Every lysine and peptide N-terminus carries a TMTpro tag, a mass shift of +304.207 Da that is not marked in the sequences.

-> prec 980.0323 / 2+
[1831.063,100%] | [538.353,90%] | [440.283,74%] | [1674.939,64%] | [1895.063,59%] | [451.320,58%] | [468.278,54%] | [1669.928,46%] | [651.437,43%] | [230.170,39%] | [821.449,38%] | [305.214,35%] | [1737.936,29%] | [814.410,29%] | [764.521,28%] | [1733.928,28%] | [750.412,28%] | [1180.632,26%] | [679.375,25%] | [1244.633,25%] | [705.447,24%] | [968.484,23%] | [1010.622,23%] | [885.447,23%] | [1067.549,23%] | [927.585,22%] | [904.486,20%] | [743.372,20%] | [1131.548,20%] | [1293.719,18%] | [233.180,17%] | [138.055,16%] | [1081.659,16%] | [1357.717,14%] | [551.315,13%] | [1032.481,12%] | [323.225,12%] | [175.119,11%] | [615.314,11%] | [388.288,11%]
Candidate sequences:
  YM[Oxidation]GAAAM[Oxidation]YLISK	0.99
PTMs: oxidation on M2 and oxidation on M7; Chemical formula: C76[13C]14H145N15[15N]4O24S2; Calculated mass: 1958.0502 Da; Error: -0.1 ppm; Intensity explained: 57%; Source protein: Prostaglandin E synthase 2 (PTGES2, Q9H7Z7); Taxon: Homo sapiens; Observed mass: 1958.050 Da; Order taken from the database: G3-A4
Fragment assignments: whole tag (305.214), a1 (440.283), y1 (451.320), b1 (468.278), y2 (538.353), b2-CH4SO (551.315), b2 (615.314), y3 (651.437), b4-CH4SO (679.375), b4 (743.372), b5-CH4SO (750.412), y4 (764.521), b5 (814.410), b6-CH4SO (821.449), b6 (885.447), y5 (927.585), b7-CH4SO (968.484), y6-CH4SO (1010.622), b7 (1032.481), y7-CH4SO (1081.659), b8-CH4SO (1131.548), b9-CH4SO (1244.633), b10-CH4SO (1357.717)

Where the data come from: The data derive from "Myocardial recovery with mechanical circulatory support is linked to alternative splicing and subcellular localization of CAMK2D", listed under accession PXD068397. Species sampled: Homo sapiens. Proteolytic enzyme: trypsin. MS used: Q Exactive HF-X. Multiply charged fragments may be listed at their singly charged m/z, since the data were charge-deconvoluted.